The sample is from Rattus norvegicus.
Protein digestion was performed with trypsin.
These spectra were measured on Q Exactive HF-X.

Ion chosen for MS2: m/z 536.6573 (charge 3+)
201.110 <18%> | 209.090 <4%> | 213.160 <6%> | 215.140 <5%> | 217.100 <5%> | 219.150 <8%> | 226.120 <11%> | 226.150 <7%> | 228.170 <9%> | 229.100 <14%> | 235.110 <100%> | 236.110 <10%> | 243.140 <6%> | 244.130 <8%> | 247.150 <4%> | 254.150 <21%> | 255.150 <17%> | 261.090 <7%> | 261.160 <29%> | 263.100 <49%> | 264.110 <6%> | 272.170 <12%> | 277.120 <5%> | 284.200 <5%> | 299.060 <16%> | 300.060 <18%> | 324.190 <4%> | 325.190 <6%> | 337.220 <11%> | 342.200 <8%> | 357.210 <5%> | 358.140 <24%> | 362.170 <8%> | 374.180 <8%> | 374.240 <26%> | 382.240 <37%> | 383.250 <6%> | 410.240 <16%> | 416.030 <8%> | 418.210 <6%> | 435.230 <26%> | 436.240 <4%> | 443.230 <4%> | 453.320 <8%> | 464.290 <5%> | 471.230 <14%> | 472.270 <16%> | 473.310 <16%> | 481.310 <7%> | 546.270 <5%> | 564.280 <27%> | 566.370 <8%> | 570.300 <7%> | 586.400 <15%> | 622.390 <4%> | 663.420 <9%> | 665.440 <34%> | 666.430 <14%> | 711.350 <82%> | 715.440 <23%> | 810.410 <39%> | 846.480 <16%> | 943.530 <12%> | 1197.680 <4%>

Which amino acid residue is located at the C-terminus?
Lysine, K.

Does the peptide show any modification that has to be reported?
No, nothing to report.

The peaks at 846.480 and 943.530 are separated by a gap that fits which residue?
Taking the difference yields 97.050, in agreement with proline (P), residue mass 97.053.

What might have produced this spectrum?
AIVKPGVPMEIVLNK
Est. probability: 99%
Other contenders: none close

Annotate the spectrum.
261.160 -> y2; 374.240 -> y3; 473.310 -> y4; 586.400 -> y5; 715.440 -> y6; 846.480 -> y7; 943.530 -> y8; 472.270 -> y8++; 284.200 -> b3; 566.370 -> b6; 665.440 -> b7; 244.130 -> y2-NH3; 357.210 -> y3-NH3; 254.150 -> int(PGV); 374.180 -> int(MEI); 471.230 -> int(PMEI); 570.300 -> int(PMEIV)

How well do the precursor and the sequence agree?
A theoretical m/z of 536.6566 puts the error at +1.3 ppm.

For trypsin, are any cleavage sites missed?
There are none.

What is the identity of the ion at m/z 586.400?
That peak, m/z 586.400, is y5: the last 5 residues (IVLNK), charge 1+.